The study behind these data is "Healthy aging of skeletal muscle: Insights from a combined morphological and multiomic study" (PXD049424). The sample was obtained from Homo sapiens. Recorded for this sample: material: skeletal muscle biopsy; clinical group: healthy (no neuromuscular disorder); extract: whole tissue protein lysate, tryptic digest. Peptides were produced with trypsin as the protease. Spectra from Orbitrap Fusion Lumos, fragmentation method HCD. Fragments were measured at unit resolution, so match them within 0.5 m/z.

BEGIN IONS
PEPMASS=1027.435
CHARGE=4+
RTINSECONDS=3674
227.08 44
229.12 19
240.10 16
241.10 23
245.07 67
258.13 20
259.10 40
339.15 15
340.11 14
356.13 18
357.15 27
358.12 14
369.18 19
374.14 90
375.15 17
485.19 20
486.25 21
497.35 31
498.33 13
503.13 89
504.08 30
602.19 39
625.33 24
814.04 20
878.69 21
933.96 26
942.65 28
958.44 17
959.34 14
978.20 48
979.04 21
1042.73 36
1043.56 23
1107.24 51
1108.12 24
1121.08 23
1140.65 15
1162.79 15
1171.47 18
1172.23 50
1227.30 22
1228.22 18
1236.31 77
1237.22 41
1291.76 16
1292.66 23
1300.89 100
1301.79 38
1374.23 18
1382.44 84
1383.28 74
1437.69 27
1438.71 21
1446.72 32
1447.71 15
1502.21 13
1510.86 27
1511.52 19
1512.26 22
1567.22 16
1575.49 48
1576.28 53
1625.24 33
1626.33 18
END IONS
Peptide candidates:
#1 [+42.0106]-SDEEVEQVEEQYEEEEEAQEEEEVQEEEKPRPK | 90%
Mods: acetylation on the N-terminus
Matched intensity: 55%
From protein: Isoform 4 of Troponin T, fast skeletal muscle (TNNT3, P45378-4)
Protein positions: 2-34
Species: Homo sapiens
Precursor neutral mass: 4105.711 Da
Interpreted peaks:
mz,ion
1300.89,y21^2
374.14,b3
503.13,b4
1382.44,y22^2
1236.31,y20^2
245.07,b2
1107.24,y18^2
978.20,y16^2
1575.49,y25^2
227.08,b2-H2O
602.19,b5
1042.73,y17^2
497.35,y4
504.08,b4 isotope
942.65,y15^2
1510.86,y24^2
625.33,y5
1227.30,y20-H2O^2
878.69,y14^2
485.19,b4-H2O
814.04,y13^2
1171.47,y19^2
356.13,b3-H2O
375.15,b3 isotope
958.44,b8
1291.76,y21-H2O^2
1140.65,y9
498.33,y4 isotope